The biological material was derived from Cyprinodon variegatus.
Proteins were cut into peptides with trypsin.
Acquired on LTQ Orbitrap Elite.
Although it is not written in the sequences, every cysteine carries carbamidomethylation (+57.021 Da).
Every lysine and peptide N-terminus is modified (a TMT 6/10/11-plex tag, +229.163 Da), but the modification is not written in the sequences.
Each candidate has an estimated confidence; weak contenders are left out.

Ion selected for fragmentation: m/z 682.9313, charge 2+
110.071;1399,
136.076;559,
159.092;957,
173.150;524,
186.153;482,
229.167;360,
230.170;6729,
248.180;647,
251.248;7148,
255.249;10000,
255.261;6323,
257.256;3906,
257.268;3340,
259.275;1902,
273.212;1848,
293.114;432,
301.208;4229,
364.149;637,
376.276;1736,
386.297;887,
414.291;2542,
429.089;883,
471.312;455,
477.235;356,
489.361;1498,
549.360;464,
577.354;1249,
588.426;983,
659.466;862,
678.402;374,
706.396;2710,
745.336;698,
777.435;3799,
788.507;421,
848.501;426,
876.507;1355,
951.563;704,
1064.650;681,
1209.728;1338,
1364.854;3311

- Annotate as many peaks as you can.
  230.170 -> whole tag | 301.208 -> b1 | 777.435 -> b5 | 1364.854 -> precursor | 706.396 -> b4 | 414.291 -> b2 | 273.212 -> a1 | 376.276 -> y1 | 489.361 -> y2 | 876.507 -> b6 | 577.354 -> b3 | 588.426 -> y3 | 386.297 -> a2 | 659.466 -> y4 | 951.563 -> y6 | 1064.650 -> y7 | 364.149 -> YEA internal | 136.076 -> immonium Y | 549.360 -> a3 | 788.507 -> y5 | 678.402 -> a4 | 477.235 -> IYEA internal

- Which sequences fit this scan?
  AIYEAVLK - very high

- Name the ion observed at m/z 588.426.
  m/z 588.426, ion y3, the last 3 residues (VLK), charge 1+.

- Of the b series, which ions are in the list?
  b1, b2, b3, b4, b5 and b6.

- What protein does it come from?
  Xaa-Pro dipeptidase (A0A3Q2CCY3), residues 315 to 322 (other genes whose proteins hold it: 1).

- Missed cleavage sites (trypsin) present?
  No missed cleavages.